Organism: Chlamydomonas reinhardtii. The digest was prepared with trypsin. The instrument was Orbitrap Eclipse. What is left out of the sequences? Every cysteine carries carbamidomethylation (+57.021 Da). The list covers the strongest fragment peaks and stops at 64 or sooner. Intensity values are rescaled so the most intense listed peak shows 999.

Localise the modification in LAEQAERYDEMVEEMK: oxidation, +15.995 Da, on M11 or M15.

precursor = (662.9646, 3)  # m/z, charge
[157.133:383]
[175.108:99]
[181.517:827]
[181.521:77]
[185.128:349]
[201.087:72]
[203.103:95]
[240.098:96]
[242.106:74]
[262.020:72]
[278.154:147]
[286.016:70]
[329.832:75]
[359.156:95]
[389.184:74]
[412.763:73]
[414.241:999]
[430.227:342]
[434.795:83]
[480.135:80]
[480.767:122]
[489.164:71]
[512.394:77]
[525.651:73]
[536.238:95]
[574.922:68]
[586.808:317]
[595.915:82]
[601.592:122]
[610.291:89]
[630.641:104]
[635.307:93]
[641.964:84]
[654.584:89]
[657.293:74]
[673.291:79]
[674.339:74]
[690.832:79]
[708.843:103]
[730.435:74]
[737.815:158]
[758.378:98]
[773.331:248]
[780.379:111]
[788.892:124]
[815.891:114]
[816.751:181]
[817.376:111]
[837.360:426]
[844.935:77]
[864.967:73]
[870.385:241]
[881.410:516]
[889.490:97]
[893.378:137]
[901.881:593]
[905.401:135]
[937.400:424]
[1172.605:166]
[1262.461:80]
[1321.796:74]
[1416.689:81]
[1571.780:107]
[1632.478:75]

It is on M11, making the peptide LAEQAERYDEM[Oxidation]VEEMK. What is seen for y2+ at 278.154, y4+ at 536.238 and y5+ at 635.307 fits M11 and does not fit M15.

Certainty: near certain
Fragment matches:
278.154: y2+
536.238: y4+
635.307: y5+
673.291: y10++
737.815: y11++
773.331: y12++
837.360: y13++
901.881: y14++
601.592: y14+++
937.400: y15++
185.128: b2+
389.184: y3-H2O+
893.378: y7-H2O+
905.401: y15-CH4SO++
157.133: a2+
657.293: p-NH3+++